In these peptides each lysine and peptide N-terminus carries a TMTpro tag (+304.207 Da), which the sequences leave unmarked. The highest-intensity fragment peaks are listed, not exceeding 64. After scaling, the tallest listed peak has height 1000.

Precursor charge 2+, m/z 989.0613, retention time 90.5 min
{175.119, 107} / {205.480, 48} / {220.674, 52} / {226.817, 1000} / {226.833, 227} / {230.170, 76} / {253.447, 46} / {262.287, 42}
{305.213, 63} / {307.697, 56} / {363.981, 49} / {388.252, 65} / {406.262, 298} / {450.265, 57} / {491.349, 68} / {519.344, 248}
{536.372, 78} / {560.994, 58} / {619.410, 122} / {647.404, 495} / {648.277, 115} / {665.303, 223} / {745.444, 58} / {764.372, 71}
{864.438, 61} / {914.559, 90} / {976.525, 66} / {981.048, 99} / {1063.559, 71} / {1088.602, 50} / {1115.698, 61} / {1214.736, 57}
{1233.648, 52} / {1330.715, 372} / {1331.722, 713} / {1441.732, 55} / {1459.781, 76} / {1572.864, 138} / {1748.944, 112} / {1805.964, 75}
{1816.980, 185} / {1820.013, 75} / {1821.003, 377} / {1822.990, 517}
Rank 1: TLQPGLSLVVPFMDR
Assignment confidence: very strong, 99%
Modifications: only the fixed ones
Monoisotopic mass: 1976.1090 Da
Explained intensity: 35%
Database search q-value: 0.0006
Peaks accounted for: y1 = 175.119, whole tag = 305.213, b1 = 406.262, a2 = 491.349, b2 = 519.344, a3 = 619.410, b3 = 647.404, y5-NH3 = 648.277, y5 = 665.303, y6 = 764.372, b6 = 914.559, y8 = 976.525, y9 = 1063.559, y12 = 1330.715, y13-NH3 = 1441.732

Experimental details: Proteins were proteolysed with trypsin. Spectra were acquired on Orbitrap Fusion Lumos.